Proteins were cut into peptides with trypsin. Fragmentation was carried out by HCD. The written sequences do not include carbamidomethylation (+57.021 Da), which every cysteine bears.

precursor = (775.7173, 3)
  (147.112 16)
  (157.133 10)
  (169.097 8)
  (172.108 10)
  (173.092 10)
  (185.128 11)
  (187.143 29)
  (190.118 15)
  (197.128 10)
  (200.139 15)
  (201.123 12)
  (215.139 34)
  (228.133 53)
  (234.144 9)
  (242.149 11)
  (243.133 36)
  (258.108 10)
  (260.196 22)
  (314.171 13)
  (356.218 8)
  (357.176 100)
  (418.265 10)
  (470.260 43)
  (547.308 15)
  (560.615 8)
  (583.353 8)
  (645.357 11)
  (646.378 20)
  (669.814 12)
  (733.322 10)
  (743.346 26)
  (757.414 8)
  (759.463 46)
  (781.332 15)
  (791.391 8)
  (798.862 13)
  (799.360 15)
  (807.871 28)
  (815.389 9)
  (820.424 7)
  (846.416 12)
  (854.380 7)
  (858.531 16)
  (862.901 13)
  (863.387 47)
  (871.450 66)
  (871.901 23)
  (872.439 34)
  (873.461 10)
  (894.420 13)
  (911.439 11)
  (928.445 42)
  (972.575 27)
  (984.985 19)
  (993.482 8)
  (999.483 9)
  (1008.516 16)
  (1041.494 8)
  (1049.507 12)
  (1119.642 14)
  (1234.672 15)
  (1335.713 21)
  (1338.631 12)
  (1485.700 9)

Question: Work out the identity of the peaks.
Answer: 357.18 -> b3; 871.45 -> y8; 228.13 -> b2; 863.39 -> y15-NH3^2; 470.26 -> b4; 928.45 -> y16^2; 243.13 -> IE internal; 215.14 -> IE-CO internal; 807.87 -> y14^2; 743.35 -> y13^2; 871.90 -> y15^2; 260.20 -> y2; 984.99 -> y17^2; 1008.52 -> y9; 147.11 -> y1; 799.36 -> y14-NH3^2; 200.14 -> a2; 314.17 -> AEI internal; 862.90 -> y15-H2O^2; 798.86 -> y14-H2O^2; 1338.63 -> y12; 669.81 -> y12^2; 1049.51 -> y18^2; 242.15 -> LQ internal; 645.36 -> y6; 258.11 -> QE internal; 1485.70 -> y13; 356.22 -> IEL internal

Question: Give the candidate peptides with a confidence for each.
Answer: (+43.01)-AIELLQEFSDQHPENAAEIK
Estimated confidence: secure